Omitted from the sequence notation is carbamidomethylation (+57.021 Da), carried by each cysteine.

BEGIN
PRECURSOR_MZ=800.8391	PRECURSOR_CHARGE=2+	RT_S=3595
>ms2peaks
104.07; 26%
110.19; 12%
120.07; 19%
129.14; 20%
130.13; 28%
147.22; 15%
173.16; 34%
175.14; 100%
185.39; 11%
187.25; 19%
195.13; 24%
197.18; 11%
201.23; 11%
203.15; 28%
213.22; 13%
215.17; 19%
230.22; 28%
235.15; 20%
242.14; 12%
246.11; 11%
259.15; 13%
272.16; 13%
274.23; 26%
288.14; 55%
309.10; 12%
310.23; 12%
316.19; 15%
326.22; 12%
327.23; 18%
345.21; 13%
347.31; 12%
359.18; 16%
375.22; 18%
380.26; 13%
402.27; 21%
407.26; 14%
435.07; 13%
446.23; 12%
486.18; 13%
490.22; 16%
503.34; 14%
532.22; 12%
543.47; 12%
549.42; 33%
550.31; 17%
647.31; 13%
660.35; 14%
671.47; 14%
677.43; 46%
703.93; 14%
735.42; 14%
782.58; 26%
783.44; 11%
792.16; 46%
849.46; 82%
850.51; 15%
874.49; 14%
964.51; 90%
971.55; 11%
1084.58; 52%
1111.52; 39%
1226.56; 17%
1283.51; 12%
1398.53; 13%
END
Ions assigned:
m/z 274.23: y2+ +VR
m/z 402.27: y3+ +Q
m/z 549.42: y4+ +F
m/z 677.43: y5+ +Q
m/z 849.46: y7+ +GD
m/z 964.51: y8+ +D
m/z 1111.52: y9+ +F
m/z 1226.56: y10+ +D
m/z 1283.51: y11+ +G
m/z 203.15: b2+ +MA
m/z 375.22: b4+ +N[Deamidated]G
m/z 490.22: b5+ +D
m/z 660.35: y5-NH3+
m/z 175.14: y1+ or a2+
m/z 735.42: y13++ or b7-NH3+
m/z 1398.53: y12+ or a13+
m/z 792.16: precursor-H2O++
m/z 120.07: F immonium
m/z 850.51: y7+ iso1
Ranked matches:
#1 MAN[Deamidated]GDFDGDQFQVR	firm, 99%
Modifications: deamidation on N3
Formula: C67H97N19O25S
Precursor mass error: +0.8 ppm
Intensity explained: 45%
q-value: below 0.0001
From protein: Putative DNA-directed RNA polymerase beta subunit 1 (SPN3US_0023, G5DEB6)
Taxon: Salmonella phage
Neutral mass: 1599.664 Da

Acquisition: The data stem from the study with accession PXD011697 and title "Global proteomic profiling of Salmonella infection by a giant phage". This sample is of Salmonella phage SPN3US origin. Experimental condition: material: cells; medium: M9CA medium with glucose. Protease: trypsin. Mass spectrometer: Orbitrap Fusion Lumos. The fragment scans are low resolution (about ±0.5 m/z).